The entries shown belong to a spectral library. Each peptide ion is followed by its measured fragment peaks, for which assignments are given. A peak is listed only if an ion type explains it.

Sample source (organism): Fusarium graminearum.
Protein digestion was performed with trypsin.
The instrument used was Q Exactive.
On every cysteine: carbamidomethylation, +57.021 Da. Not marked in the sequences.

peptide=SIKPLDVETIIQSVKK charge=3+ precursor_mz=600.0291
129.103|100 "y1-H2O"
702.452|92 "y6"
173.129|51 "a2"
916.585|46 "y8"
654.384|46 "b6"
589.368|42 "y5"
735.435|42 "y13²⁺"
815.538|33 "y7"
326.171|31 "int(PLD)"
461.311|28 "y4"
753.453|27 "b7"
799.483|22 "y14²⁺"
275.208|22 "y2"
1045.630|22 "y9"
965.535|19 "b9-H2O"
572.344|19 "y5-NH3"
425.241|17 "int(PLDV)"
882.497|17 "b8"
983.539|16 "b9"
183.150|15 "int(PL-CO)"
201.124|15 "b2"
187.145|15 "int(TI-CO)"
1259.725|14 "y11"
454.268|10 "int(KPLD)"
147.113|9 "y1"
351.729|9 "y6²⁺"
571.358|9 "y5-H2O"
242.150|9 "int(IQ)"
374.277|8 "y3"
790.475|8 "y14-H2O²⁺"
492.277|7 "b9²⁺"
311.173|7 "int(IQS-H2O)"
1027.623|7 "y9-H2O"
1096.627|7 "b10"
211.145|7 "int(PL)"
130.087|6 "y1-NH3"
458.795|6 "y8²⁺"
726.435|6 "y13-H2O²⁺"
514.314|6 "y9-H2O²⁺"
329.183|6 "int(IQS)"
215.139|6 "int(TI)"
1144.698|6 "y10"
408.273|5 "y7²⁺"
483.268|5 "b9-H2O²⁺"
315.167|5 "int(QSV)"
257.197|5 "y2-H2O"
229.119|5 "int(LD)"
297.156|5 "int(QSV-H2O)"
1241.713|5 "y11-H2O"
ID confidence: 0.99

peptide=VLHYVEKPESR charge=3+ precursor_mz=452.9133
110.072|100 "imm(H)"
136.076|80 "imm(Y)"
488.248|60 "y4"
262.152|32 "y2"
382.196|31 "y9³⁺"
185.165|26 "a2"
244.628|24 "y4²⁺"
301.130|22 "int(HY)"
572.791|20 "y9²⁺"
350.220|18 "b3"
745.385|17 "y6"
844.454|17 "y7"
273.135|16 "int(HY-CO)"
175.119|16 "y1"
251.151|16 "int(LH)"
1007.520|15 "y8"
240.135|15 "int(EK-H2O)"
504.265|14 "y8²⁺"
391.195|14 "y3"
616.344|12 "y5"
258.145|9 "int(EK)"
102.055|9 "imm(E)"
414.215|8 "y7-NH3²⁺"
529.242|7 "int(HYVE)"
400.199|6 "int(HYV)"
471.220|6 "y4-NH3"
513.282|5 "b4"
101.108|5 "imm(K)"
213.161|5 "b2"
223.156|5 "int(LH-CO)"
629.335|4 "y10²⁺"
ID confidence: 0.99

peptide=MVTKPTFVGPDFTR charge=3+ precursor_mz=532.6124
692.338|100 "y6"
203.122|50 "a2"
635.317|41 "y5"
423.236|37 "y3"
538.264|37 "y4"
120.081|34 "imm(F)"
1136.577|31 "y10"
318.161|27 "y5²⁺"
791.408|21 "y7"
805.430|19 "b7"
175.119|14 "y1"
231.116|12 "b2"
230.151|12 "int(TK)"
346.177|10 "int(PTF)"
938.479|10 "y8"
328.166|8 "int(PTF-H2O)"
774.388|8 "y7-NH3"
127.087|8 "int(GP-CO)"
675.313|7 "y6-NH3"
270.108|6 "int(GPD)"
445.245|6 "int(PTFV)"
201.124|6 "int(VT)"
632.837|6 "y11²⁺"
181.097|6 "int(PT-H2O)"
787.419|6 "b7-H2O"
213.088|5 "int(PD)"
1039.519|5 "y9"
346.674|5 "y6²⁺"
502.265|5 "int(PTFVG)"
568.793|5 "y10²⁺"
658.359|5 "b6"
155.082|5 "int(GP)"
474.274|5 "int(KPTF)"
199.109|4 "int(PT)"
276.166|4 "y2"
332.163|4 "b3"
173.129|4 "int(VT-CO)"
1119.566|3 "y10-NH3"
171.113|3 "int(PT-CO)"
557.309|3 "b5"
259.140|3 "y2-NH3"
ID confidence: 0.99

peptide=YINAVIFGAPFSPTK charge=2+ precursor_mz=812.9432
676.369|100 "y6"
1064.581|83 "y10"
951.496|79 "y9"
249.160|74 "a2"
136.076|65 "imm(Y)"
391.198|59 "b3"
804.427|57 "y8"
345.214|48 "y3"
462.236|43 "b4"
285.156|41 "int(NAV)"
277.155|31 "b2"
432.247|29 "y4"
1163.645|26 "y11"
186.088|21 "int(NA)"
747.400|20 "y7"
561.305|19 "b5"
1348.732|17 "y13"
299.172|15 "int(INA)"
332.162|12 "int(PFS)"
1234.692|11 "y12"
228.135|11 "int(IN)"
248.161|9 "y2"
533.309|9 "a5"
658.362|9 "y6-H2O"
544.280|7 "b5-NH3"
147.113|7 "y1"
434.240|7 "a4"
120.081|6 "imm(F)"
327.204|6 "y3-H2O"
414.234|6 "y4-H2O"
579.318|5 "y5"
217.134|5 "int(PF-CO)"
129.102|5 "y1-H2O"
245.131|5 "int(PF)"
314.150|4 "int(PFS-H2O)"
403.198|4 "int(APFS)"
158.093|4 "int(NA-CO)"
226.119|4 "int(GAP)"
318.181|4 "int(IFG)"
284.198|4 "int(AVI)"
ID confidence: 0.99